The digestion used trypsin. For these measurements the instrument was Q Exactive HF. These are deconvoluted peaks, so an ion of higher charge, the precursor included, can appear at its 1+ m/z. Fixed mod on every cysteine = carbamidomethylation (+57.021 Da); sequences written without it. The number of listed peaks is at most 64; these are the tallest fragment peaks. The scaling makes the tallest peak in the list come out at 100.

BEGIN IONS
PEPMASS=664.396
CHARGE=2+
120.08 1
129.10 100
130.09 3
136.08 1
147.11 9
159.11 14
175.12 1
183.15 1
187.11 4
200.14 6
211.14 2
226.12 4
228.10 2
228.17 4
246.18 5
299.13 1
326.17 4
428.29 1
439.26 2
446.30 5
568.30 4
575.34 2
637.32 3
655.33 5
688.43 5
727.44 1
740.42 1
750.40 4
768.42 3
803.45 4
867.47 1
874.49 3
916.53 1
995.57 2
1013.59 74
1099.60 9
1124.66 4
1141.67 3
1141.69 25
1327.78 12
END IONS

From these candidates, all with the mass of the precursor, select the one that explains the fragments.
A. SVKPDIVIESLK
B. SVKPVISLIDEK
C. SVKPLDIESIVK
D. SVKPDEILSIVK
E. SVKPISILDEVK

C; SVKPLDIESIVK. The b and y ions that match come to 6 for A, 5 for B, 10 for C, 7 for D and 7 for E.

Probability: 0.99
Interpreted peaks: y1 = 147.11, y2 = 246.18, y4 = 446.30, y5 = 575.34, y6 = 688.43, y7 = 803.45, y8 = 916.53, y9 = 1013.59, y10 = 1141.69, b2 = 187.11, y1-H2O = 129.10, y1-NH3 = 130.09, y2-H2O = 228.17, y4-H2O = 428.29, y9-H2O = 995.57, y10-NH3 = 1124.66, a2 = 159.11, internal-PL-CO = 183.15, internal-PL = 211.14, internal-PLD = 326.17, internal-PLDI = 439.26, internal-PLDIE = 568.30, internal-PLDIES = 655.33